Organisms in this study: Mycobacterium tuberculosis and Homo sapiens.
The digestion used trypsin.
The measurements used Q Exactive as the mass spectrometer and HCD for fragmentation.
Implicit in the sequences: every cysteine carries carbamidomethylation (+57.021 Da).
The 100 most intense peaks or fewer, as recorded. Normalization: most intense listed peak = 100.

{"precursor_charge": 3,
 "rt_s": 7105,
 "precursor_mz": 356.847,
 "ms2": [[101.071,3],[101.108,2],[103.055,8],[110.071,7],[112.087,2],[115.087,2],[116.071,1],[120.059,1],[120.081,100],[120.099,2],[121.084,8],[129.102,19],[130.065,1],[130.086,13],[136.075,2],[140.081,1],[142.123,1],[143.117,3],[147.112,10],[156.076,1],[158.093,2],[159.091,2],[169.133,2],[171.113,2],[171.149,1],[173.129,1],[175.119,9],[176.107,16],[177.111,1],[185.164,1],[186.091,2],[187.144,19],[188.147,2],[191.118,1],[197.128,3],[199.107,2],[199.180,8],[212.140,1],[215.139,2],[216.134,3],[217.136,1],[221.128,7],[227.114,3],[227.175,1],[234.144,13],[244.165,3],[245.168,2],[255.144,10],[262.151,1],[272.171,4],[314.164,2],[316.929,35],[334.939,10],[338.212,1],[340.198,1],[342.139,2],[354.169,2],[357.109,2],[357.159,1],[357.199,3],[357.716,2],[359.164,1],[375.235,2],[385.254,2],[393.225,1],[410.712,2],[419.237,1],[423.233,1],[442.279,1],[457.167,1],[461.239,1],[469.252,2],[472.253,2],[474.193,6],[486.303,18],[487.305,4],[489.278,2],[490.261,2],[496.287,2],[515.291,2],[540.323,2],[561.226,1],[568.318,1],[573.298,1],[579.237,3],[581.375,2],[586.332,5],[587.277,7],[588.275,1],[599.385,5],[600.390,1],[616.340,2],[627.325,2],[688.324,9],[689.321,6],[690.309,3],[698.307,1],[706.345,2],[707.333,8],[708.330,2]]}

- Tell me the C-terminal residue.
  K (lysine).

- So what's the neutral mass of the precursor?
  1067.519 Da, the result of (m/z minus 1.00728) times 3.

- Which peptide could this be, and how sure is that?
  FTISRDDSK
P(correct): 0.98

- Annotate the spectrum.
  147.112 → y1+ +K
234.144 → y2+ +S
707.333 → y6+
354.169 → y6++
410.712 → y7++ +I
461.239 → y8++ +T
129.102 → y1-H2O+
130.086 → y1-NH3+
216.134 → y2-H2O+
690.309 → y6-NH3+
221.128 → a2+
359.164 → int SRD
472.253 → int ISRD
474.193 → int SRDD
101.108 → imm K
112.087 → imm R-NH3
120.081 → imm F
121.084 → imm F 13C
217.136 → y2-H2O+ 13C
708.330 → y6+ 13C

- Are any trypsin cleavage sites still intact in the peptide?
  Missed sites: 1, after R5.